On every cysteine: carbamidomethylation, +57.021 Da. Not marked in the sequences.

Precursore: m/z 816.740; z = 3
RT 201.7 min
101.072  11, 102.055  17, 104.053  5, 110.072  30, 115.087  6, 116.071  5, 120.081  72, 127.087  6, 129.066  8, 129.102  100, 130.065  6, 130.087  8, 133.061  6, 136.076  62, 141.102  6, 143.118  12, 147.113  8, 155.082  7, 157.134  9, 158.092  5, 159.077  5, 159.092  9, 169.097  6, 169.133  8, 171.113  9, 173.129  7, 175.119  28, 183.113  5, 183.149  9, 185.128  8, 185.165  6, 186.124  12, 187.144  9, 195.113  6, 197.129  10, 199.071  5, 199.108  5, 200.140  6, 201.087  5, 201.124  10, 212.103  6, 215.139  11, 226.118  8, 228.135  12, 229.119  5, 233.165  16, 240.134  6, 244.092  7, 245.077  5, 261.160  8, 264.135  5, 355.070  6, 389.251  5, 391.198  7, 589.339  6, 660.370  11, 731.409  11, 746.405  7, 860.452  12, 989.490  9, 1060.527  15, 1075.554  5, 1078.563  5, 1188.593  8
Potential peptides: {"KN[Deamidated]LDVMKEAMVQAEEAAAEITR": "more likely than not, 70%", "KNLDVMKEAMVQ[Deamidated]AEEAAAEITR": "less likely, 15%", "KNLDVMKEAMVQAEEAAAEITR via the M+1 peak": "less likely, 5%"}
Protein: Nucleolar protein 56 (NOP56, O00567)
Protein's organism: Homo sapiens
Annotation (top candidate): 175.119 = y_1 | 102.055 = imm. E | 1060.527 = y_10 | 860.452 = y_8 | 186.124 = y_3-18^2+ | 101.072 = imm. Q | 731.409 = y_7 | 660.370 = y_6 | 989.490 = y_9 | 226.118 = b_2-18 | 1188.593 = y_11 | 589.339 = y_5 | 389.251 = y_3 | 104.053 = imm. M | 158.092 = y_1-17

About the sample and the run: Sample: Homo sapiens. Recorded for this sample: material: peripheral blood mononuclear cells; treatment: untreated control; extract: nuclear proteins; method: Q Exactive LC-MS/MS. Protease used: trypsin. The peptide ions were fragmented by HCD.